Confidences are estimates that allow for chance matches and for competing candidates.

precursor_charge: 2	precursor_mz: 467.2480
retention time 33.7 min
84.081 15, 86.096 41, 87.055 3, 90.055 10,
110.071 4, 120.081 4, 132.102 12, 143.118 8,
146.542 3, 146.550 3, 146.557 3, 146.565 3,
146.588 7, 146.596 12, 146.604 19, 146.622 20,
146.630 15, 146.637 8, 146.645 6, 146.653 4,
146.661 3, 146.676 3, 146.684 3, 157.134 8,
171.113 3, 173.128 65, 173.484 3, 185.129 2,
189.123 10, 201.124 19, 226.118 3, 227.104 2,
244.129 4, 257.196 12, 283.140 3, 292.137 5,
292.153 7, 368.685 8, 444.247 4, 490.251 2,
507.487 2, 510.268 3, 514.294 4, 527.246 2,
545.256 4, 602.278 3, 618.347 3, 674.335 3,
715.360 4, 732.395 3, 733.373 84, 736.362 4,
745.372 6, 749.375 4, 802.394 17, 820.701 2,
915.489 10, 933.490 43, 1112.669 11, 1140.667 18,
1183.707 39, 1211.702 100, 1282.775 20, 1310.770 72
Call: SIDKTEAGI
Certainty: very strong
Monoisotopic mass: 932.4815 Da
Bonds covered: 6 of 8
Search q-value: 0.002
Protein's organism: Homo sapiens
Precursor neutral mass: 932.481 Da
Explained peaks:
- imm. K-NH3, 84.081
- imm. L/I, 86.096
- y1, 132.102
- y2-H2O, 171.113
- a2, 173.128
- y2, 189.123
- b2, 201.124
- b4, 444.247
- y5, 490.251
- y6, 618.347
- b6, 674.335
- y7-H2O, 715.360
- y7, 733.373
- b7, 745.372
- b8, 802.394
- p, 933.490

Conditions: Organism: Homo sapiens. The sample: run type: fraction series; strain: SK-N-MC expressing HLA-A*02:01; material: cells; health: Ewing sarcoma; treatment: untreated; extract: HLA class I peptides (bb7.2 immunoprecipitation); fraction: 2. The peptides were not produced by a protease digestion step. Instrument for these spectra: Orbitrap Fusion.